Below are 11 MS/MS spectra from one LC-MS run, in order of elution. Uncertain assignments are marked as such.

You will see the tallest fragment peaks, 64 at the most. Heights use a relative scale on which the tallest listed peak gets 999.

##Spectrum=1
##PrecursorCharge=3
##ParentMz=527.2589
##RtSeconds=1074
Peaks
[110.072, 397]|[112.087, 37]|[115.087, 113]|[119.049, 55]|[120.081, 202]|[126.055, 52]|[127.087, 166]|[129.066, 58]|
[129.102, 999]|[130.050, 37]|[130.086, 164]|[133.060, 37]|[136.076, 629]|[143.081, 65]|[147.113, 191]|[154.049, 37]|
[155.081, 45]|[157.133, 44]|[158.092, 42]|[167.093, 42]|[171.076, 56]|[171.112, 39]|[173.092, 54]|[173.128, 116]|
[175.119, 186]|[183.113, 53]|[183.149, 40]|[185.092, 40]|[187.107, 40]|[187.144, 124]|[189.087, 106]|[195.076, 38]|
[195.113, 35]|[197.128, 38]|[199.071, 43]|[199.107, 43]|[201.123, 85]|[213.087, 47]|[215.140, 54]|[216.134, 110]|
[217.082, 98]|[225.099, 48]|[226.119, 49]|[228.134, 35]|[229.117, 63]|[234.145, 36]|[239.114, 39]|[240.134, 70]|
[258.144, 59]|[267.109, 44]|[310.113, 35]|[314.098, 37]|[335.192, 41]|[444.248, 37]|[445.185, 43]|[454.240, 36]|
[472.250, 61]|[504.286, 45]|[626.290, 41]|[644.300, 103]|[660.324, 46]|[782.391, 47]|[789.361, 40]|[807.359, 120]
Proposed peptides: {"SKLDSQ(deam)IYGDHTSK": "95%"}
Precursor error: +1.5 ppm; Bond coverage: 9 of 13; Neutral mass: 1578.755 Da
Identified fragments: 110.072 imm H; 129.102 y1-H2O; 130.086 y1-NH3; 136.076 imm Y; 147.113 y1; 199.107 b2-NH3; 216.134 b2; 234.145 y2; 310.113 int GDH; 335.192 y3; 444.248 b4; 454.240 y4-H2O; 472.250 y4; 644.300 y6; 660.324 b6; 789.361 y7-H2O; 807.359 y7

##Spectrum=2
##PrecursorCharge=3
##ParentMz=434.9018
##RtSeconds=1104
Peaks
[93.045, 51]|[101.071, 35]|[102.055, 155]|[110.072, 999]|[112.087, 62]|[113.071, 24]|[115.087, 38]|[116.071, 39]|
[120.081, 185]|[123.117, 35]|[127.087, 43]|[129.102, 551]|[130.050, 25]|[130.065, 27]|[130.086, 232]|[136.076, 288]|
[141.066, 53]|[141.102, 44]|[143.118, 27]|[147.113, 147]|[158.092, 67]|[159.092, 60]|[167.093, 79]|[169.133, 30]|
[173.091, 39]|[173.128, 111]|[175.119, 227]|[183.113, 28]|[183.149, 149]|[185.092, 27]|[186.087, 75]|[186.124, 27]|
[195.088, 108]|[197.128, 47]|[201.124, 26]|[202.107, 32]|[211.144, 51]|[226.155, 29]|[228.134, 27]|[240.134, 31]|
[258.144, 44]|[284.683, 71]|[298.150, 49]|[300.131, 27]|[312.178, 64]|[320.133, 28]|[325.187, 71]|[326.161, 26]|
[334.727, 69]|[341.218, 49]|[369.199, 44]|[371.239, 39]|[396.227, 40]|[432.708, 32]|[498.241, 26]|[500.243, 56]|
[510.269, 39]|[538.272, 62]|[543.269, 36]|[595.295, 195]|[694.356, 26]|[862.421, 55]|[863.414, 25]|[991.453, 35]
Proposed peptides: {"VPLNANVPEH(cam)R": "65%", "VPLNANVPE(cam)HR": "10%"}
The peaks do not settle the modification site.
Neutral mass: 1301.684 Da
Identified fragments for the first candidate: 102.055 imm E; 110.072 imm H; 112.087 imm R-NH3; 158.092 y1-NH3; 169.133 a2; 175.119 y1; 197.128 b2; 298.150 y4++; 300.131 int NAN; 325.187 int PLN; 369.199 y2; 396.227 int PLNA; 498.241 y3; 510.269 int PLNAN; 595.295 y4; 694.356 y5; 862.421 y7-NH3

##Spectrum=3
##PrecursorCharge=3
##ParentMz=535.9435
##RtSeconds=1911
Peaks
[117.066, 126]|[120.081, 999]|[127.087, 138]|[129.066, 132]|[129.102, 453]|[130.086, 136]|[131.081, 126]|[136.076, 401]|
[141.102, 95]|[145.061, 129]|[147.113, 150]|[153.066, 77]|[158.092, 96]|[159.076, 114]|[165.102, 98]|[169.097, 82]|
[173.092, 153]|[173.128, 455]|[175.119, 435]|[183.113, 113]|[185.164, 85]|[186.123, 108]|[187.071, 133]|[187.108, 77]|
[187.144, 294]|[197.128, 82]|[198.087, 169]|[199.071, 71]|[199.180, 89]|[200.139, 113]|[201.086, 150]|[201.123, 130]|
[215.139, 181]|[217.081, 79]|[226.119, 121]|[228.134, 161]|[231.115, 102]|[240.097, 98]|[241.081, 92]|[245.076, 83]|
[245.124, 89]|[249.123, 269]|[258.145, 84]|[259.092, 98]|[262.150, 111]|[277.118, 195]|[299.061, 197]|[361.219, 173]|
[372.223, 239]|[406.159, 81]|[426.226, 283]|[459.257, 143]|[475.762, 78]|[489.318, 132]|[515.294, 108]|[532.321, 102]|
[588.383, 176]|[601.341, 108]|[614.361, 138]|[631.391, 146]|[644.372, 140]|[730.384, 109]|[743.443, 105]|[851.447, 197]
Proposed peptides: {"GSAEFEELVK(cam)SPQK": "40%"}
Neutral mass: 1604.809 Da
Identified fragments: 117.066 a2; 120.081 imm F; 129.102 y1-H2O; 130.086 y1-NH3; 145.061 b2; 147.113 y1; 198.087 b3-H2O; 258.145 y2-NH3; 372.223 y3; 406.159 int EFE; 459.257 y4; 644.372 y5; 743.443 y6

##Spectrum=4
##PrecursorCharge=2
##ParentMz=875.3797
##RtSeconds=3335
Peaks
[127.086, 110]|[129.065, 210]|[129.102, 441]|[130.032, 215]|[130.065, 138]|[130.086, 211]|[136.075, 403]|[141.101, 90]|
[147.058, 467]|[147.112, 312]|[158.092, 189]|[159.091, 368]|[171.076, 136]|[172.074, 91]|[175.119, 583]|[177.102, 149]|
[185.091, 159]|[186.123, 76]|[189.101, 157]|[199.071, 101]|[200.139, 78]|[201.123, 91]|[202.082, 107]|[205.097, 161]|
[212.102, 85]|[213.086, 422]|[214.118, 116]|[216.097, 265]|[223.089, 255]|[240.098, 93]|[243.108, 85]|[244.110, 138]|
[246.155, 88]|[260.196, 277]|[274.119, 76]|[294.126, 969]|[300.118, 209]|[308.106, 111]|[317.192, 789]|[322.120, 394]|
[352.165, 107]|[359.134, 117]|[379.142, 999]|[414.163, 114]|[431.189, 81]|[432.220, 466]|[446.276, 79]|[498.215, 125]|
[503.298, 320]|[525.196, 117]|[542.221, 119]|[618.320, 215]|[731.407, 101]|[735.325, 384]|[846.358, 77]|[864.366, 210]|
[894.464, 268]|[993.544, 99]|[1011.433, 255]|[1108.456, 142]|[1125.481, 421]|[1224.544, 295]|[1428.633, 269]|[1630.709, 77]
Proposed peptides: {"C(pam)FGFVNFESTDDAAR": "70%"}
Neutral mass: 1748.745 Da
Identified fragments: 147.058 a1; 158.092 y1-NH3; 175.119 y1; 177.102 int FG-CO; 186.123 int VN-CO; 205.097 int FG; 214.118 int VN; 246.155 y2; 294.126 a2; 317.192 y3; 322.120 b2; 352.165 int FGF; 379.142 b3; 432.220 y4; 735.325 y7; 846.358 y8-H2O; 864.366 y8; 1011.433 y9; 1108.456 y10-NH3; 1125.481 y10; 1224.544 y11; 1428.633 y13

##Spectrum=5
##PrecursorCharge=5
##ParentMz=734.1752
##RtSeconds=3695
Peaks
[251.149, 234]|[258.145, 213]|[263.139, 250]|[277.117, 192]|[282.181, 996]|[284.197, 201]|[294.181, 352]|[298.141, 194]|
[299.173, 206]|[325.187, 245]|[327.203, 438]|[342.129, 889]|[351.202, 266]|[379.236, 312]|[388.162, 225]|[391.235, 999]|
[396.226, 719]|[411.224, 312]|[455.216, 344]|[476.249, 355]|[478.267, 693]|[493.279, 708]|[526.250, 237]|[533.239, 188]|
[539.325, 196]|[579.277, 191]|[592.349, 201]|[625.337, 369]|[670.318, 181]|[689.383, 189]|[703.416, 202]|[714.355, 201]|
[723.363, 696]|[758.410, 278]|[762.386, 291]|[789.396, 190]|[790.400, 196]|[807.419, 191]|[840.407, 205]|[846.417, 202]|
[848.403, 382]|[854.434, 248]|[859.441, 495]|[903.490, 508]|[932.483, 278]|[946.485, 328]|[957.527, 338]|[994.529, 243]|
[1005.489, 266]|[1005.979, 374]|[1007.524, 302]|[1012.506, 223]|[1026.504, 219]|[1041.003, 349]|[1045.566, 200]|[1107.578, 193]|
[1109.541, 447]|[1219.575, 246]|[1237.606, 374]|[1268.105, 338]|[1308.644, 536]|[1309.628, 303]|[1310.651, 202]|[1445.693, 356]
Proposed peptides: {"VPPLANPLAEKPDEIASNISYHAQYSPHFSPFK as its M+2 isotope": "98%"}
Bond coverage: 17 of 32; Neutral mass: 3665.840 Da (M+2 peak)
Identified fragments: 282.181 int PLA; 294.181 b3; 299.173 int LAN; 325.187 int NPL; 342.129 int PDE; 379.236 int PPLA; 388.162 int SYH; 391.235 y3; 396.226 int PLAN; 411.224 int PLAE; 455.216 int PDEI; 478.267 y4; 493.279 int PPLAN; 526.250 int PDEIA; 539.325 int PLAEK; 592.349 b6; 625.337 y5; 714.355 y12-H2O++; 723.363 y12++; 762.386 y6; 848.403 y14++; 859.441 y7; 946.485 y8; 1005.489 y17++; 1041.003 y18++; 1109.541 y9; 1219.575 y21++; 1237.606 y10; 1268.105 y22++; 1308.644 y11; 1445.693 y12

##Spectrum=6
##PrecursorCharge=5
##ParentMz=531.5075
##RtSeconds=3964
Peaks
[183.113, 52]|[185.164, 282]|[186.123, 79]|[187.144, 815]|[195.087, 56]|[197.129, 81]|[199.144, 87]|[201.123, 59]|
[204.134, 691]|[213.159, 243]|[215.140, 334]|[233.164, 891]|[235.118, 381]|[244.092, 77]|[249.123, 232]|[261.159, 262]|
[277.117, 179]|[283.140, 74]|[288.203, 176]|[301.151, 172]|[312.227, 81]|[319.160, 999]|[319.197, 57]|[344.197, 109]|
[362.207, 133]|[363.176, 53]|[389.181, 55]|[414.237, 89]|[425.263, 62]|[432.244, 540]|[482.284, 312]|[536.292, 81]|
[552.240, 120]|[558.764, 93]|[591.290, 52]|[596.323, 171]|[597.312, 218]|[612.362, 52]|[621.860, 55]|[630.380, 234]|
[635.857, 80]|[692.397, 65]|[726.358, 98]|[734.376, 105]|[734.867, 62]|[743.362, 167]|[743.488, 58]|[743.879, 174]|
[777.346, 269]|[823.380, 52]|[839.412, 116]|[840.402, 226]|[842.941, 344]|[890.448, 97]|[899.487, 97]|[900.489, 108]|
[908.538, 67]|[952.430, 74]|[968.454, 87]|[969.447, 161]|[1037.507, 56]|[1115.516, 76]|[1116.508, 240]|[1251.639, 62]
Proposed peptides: {"AKPHTIFLPQHIDADLILVVLN(deam)GK": "80%"}
Neutral mass: 2652.501 Da
Identified fragments: 183.113 b2-NH3; 186.123 y2-H2O; 204.134 y2; 301.151 y3-H2O; 312.227 int LVV; 319.160 y3; 344.197 int TIF-H2O; 362.207 int TIF; 363.176 int PQH; 414.237 y4-H2O; 432.244 y4; 591.290 int PQHID; 630.380 y6; 635.857 b11++; 692.397 b12++; 842.941 b15++; 899.487 b16++; 908.538 b8

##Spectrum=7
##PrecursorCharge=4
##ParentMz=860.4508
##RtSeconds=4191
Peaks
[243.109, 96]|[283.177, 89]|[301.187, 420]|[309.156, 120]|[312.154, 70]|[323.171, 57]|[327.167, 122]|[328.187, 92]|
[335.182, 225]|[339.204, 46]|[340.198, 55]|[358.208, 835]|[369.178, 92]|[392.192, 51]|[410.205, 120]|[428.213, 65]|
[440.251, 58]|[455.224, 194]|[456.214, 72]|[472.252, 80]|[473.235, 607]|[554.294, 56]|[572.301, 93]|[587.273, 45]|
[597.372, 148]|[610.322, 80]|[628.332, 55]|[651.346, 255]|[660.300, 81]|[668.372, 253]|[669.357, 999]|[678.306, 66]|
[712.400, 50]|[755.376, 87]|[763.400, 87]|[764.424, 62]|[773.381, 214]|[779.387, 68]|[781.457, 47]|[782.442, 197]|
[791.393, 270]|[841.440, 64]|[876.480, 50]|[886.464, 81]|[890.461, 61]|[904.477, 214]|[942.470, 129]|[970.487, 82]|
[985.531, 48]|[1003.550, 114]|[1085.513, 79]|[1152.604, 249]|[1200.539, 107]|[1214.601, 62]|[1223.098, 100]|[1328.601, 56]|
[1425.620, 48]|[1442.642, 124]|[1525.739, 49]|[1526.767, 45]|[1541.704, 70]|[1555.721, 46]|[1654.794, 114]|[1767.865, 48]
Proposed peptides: {"LPAGTTSYLVNQDDEEDLRLVDLVIPVN(deam)GPGK": "90%"}
Precursor error: +5.1 ppm; Bond coverage: 13 of 31; Neutral mass: 3437.774 Da
Identified fragments: 243.109 int NQ; 283.177 y3-H2O; 301.187 y3; 312.154 int PVN(deam); 327.167 int PAGT; 328.187 int LVD; 335.182 y7++; 339.204 b4; 340.198 y4-H2O; 358.208 y4; 369.178 int PVN(deam)G; 428.213 int PAGTT; 440.251 b5; 456.214 y5-NH3; 473.235 y5; 572.301 y6; 610.322 b7-H2O; 628.332 b7; 669.357 y7; 763.400 a8; 773.381 b8-H2O; 782.442 y8; 791.393 b8; 876.480 a9; 886.464 b9-H2O; 904.477 b9; 985.531 b10-H2O; 1003.550 b10; 1223.098 b22++

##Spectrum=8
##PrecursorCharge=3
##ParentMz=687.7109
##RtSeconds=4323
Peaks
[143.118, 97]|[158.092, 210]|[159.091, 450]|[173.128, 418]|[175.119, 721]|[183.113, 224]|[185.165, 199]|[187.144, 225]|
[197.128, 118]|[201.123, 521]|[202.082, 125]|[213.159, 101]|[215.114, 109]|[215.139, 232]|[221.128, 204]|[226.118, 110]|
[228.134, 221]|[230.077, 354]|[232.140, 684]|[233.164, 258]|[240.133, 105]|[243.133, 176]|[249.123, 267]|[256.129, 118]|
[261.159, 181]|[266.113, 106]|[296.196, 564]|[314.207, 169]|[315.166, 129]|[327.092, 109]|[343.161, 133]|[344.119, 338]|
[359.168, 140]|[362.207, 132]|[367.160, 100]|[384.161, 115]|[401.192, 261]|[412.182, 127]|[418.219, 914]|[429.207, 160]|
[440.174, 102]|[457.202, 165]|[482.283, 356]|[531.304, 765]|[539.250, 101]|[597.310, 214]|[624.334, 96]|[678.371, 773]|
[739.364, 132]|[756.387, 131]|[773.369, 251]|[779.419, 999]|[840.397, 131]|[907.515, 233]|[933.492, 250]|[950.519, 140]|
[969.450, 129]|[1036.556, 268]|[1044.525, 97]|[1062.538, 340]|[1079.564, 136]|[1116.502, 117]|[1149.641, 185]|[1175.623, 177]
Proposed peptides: {"LSLVNDGGIIEK(carb)TFLWGR": "90%"}
Precursor error: +2.6 ppm; Bond coverage: 11 of 17; Neutral mass: 2060.111 Da
Identified fragments: 158.092 y1-NH3; 159.091 imm W; 173.128 a2; 175.119 y1; 183.113 b2-H2O; 185.165 int LV-CO; 201.123 b2; 202.082 int ND-CO; 213.159 int LV; 215.114 y2-NH3; 215.139 int IE-CO; 221.128 int TF-CO; 228.134 int GGI; 230.077 int ND; 232.140 y2; 233.164 int FL-CO; 243.133 int IE; 249.123 int TF; 261.159 int FL; 296.196 b3-H2O; 314.207 b3; 343.161 int DGGI; 344.119 int NDGG; 362.207 int TFL; 401.192 y3-NH3; 418.219 y3; 531.304 y4; 624.334 b6-H2O; 678.371 y5; 739.364 b8-NH3; 756.387 b8; 779.419 y6; 933.492 y7-NH3; 950.519 y7; 1062.538 y8-NH3; 1079.564 y8; 1175.623 y9-NH3

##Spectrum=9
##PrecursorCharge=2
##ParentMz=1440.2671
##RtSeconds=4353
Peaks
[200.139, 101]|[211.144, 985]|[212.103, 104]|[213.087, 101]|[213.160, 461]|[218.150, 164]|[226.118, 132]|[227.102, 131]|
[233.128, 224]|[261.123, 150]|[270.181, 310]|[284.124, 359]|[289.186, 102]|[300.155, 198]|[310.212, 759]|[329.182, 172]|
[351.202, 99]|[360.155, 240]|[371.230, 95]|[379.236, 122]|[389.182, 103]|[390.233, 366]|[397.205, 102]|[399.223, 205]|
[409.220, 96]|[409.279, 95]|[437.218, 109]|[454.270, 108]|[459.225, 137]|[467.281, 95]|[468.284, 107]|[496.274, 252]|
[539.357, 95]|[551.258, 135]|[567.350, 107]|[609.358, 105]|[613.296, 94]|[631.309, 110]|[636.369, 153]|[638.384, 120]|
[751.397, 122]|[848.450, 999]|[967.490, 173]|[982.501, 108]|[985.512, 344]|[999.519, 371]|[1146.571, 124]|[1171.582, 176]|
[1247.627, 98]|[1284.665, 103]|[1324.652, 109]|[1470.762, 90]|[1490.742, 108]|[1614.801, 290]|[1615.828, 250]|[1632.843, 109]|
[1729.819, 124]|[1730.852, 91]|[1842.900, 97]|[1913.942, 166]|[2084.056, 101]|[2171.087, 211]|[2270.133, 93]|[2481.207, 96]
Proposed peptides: {"VIGEPIVSGLALDGSWLWHPDFVTAAK as its M+1 isotope": "99%"}
Bond coverage: 21 of 26; Neutral mass: 2878.520 Da (M+1 peak)
Identified fragments: 200.139 y2-H2O; 211.144 int PI; 213.087 int PD; 213.160 b2; 218.150 y2; 227.102 int EP; 270.181 b3; 284.124 int GEP; 289.186 y3; 300.155 int IGE; 310.212 int PIV; 329.182 int SGLA; 360.155 int PDF; 371.230 a4; 390.233 y4; 397.205 int IGEP; 399.223 b4; 459.225 int PDFV; 468.284 a5; 496.274 b5; 567.350 int PIVSGL; 609.358 b6; 631.309 int PDFVTA; 636.369 y6; 751.397 y7; 848.450 y8; 967.490 y9-H2O; 985.512 y9; 1171.582 y10; 1284.665 y11; 1470.762 y12; 1614.801 y14; 1729.819 y15; 1842.900 y16; 1913.942 y17; 2084.056 y19; 2171.087 y20; 2270.133 y21

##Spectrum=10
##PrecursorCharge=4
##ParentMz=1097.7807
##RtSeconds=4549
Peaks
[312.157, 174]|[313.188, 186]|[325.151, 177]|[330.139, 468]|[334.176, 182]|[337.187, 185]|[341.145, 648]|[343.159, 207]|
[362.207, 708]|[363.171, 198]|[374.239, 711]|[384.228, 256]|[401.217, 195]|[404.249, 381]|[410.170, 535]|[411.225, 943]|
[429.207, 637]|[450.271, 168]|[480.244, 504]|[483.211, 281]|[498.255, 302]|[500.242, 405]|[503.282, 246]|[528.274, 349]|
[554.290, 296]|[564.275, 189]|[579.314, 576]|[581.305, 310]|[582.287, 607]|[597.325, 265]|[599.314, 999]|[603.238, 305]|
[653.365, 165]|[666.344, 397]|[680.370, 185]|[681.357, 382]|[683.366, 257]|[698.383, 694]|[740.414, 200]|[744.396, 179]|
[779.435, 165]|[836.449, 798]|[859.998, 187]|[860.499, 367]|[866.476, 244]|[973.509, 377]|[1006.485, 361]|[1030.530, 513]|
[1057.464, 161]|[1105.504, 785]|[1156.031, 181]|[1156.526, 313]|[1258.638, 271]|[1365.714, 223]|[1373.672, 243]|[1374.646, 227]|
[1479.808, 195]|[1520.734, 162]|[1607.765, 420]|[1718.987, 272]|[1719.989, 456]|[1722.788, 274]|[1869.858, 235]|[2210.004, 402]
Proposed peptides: {"AVSQNVVPALESVFFDLNFTPNEFDSFDEVH(cam)GLYEGGIK": "35%", "AVSQNVVPALESVFFDLNFTPNEFDSFDE(cam)VHGLYEGGIK": "5%"}
The peaks do not settle the modification site.
Neutral mass: 4387.094 Da
Identified fragments for the first candidate: 313.188 int NVV; 330.139 int SQN; 334.176 int SVF; 341.145 int PNE; 343.159 int DLN; 374.239 y4; 410.170 int FFD; 411.225 int PALE; 429.207 int VSQN; 498.255 int PALES; 500.242 b5; 503.282 y5; 581.305 b6-H2O; 582.287 b6-NH3; 597.325 int PALESV; 599.314 b6; 603.238 int PNEFD; 666.344 y6; 680.370 b7-H2O; 681.357 b7-NH3; 698.383 b7; 779.435 y7; 836.449 y8; 866.476 b9; 1030.530 y9; 1105.504 y19++; 1156.031 y20++; 1156.526 y20++ 13C; 1258.638 y11; 1373.672 y12; 1520.734 y13; 1607.765 y14; 1722.788 y15; 1869.858 y16; 2210.004 y19

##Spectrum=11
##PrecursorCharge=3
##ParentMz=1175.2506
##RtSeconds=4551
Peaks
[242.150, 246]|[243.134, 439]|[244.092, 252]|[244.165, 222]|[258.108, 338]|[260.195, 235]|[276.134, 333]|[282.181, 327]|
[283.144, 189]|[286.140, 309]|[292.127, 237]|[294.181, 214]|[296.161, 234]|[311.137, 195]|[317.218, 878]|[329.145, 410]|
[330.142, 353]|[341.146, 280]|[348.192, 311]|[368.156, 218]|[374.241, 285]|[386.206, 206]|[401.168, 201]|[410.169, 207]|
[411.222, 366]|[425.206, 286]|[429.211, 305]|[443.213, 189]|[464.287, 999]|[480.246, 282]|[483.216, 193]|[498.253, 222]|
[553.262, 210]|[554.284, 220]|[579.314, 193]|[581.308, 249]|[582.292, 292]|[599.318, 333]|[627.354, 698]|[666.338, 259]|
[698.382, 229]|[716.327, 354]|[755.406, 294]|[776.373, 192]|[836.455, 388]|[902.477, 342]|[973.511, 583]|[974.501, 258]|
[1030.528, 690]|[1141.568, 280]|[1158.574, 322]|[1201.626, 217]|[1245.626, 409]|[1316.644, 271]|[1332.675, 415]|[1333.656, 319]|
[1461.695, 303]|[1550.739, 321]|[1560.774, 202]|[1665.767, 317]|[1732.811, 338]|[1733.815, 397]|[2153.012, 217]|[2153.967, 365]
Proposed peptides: {"EIAEQYK(carb)QQGISFLIGDVESSQGAFQYFGLK": "90%"}
Precursor error: -0.2 ppm; Bond coverage: 17 of 30; Neutral mass: 3522.730 Da
Identified fragments: 243.134 b2; 258.108 int EQ; 260.195 y2; 276.134 int FQ; 283.144 int YF-CO; 286.140 int IGD; 292.127 int QY; 296.161 b3-H2O; 311.137 int YF; 317.218 y3; 329.145 int AEQ; 348.192 int ISF; 374.241 int FLI; 386.206 int QGIS; 401.168 int GDVE; 425.206 b4-H2O; 443.213 b4; 464.287 y4; 553.262 b5-H2O; 627.354 y5; 666.338 b11++; 716.327 b6-H2O; 755.406 y6; 902.477 y7; 973.511 y8; 1030.528 y9; 1141.568 y10-NH3; 1158.574 y10; 1245.626 y11; 1332.675 y12; 1461.695 y13; 1560.774 y14; 1732.811 y16; 1733.815 y16 13C

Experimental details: Proteolytic enzyme: trypsin. Frag. method: HCD.